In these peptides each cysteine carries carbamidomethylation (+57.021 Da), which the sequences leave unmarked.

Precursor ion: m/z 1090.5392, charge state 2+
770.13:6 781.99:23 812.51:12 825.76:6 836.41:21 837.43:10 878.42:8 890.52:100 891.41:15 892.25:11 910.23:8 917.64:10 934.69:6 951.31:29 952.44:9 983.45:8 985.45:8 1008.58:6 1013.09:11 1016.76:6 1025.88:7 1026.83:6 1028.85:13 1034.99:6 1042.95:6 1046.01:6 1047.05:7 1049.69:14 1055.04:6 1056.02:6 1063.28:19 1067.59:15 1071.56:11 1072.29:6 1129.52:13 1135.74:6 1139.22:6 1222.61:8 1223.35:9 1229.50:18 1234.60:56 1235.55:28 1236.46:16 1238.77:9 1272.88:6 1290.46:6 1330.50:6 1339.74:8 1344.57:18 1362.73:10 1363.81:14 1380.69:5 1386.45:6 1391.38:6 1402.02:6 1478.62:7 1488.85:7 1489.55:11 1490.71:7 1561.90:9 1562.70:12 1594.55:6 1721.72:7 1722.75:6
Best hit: TLMLN(+0.98)EDKPADDYSAVLQR, low, 45%; or TLMLNEDKPADDYSAVLQR isolated at M+1, very low, 5%
Precursor neutral mass: 2179.064 Da
Interpreted peaks (best match): y7 (836.41), y8 (951.31), y11 (1234.60), y12 (1362.73), y15 (1721.72), y17²⁺ (983.45), b11 (1229.50), b12 (1344.57), b14 (1594.55), b13-H2O (1489.55), y7 isotope (837.43), y8 isotope (952.44), y11 isotope (1235.55), y15 isotope (1722.75)

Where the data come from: Enzyme used for proteolysis: trypsin. Fragmentation = CID. Expect fragment mass errors of up to 0.5 m/z.